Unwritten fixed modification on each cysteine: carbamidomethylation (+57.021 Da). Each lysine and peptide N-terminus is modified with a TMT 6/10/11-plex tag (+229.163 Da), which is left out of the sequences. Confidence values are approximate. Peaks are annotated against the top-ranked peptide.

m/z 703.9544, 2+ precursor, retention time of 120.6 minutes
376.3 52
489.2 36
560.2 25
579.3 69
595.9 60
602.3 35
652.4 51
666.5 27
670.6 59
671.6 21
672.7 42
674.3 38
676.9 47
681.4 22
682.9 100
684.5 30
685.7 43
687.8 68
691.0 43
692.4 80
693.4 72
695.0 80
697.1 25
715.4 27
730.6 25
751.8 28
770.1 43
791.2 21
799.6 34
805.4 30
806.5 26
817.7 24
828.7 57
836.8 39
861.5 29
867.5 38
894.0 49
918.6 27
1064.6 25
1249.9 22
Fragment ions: 695.0 is precursor-H2O 2+; 692.4 is b4; 579.3 is b3; 828.7 is y5; 376.3 is y1; 489.2 is y2; 602.3 is y3; 805.4 is b5; 918.6 is b6; 715.4 is y4
Possible peptides:
1. SFDLLILK (prob. 99%)
Elemental formula: C62[13C]8H117N11[15N]2O16; Calculated mass: 1405.8950 Da; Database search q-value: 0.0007; Source protein: THO complex subunit 2 (THOC2, Q8NI27); Residues: 673-680; Observed mass: 1405.894 Da

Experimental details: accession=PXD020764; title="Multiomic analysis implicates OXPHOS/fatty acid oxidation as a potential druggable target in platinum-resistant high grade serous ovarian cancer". Organism(s): Homo sapiens. Paired high grade serous ovarian cancer cell lines taken from three patients before and after acquiring platinum resistance were treated with carboplatin (8 and 24 hours) or vehicle, in biological triplicate, and profiled by multiomics to find pathways linked to resistance. These runs are the acetylome of the cell lines, multiplexed as six TMT-10plex groups, each with a pooled bridge channel. The digest was prepared with trypsin. The fragmentation method was CID, and the measurements were made on Orbitrap Fusion. Fragment m/z values are accurate only to about 0.5.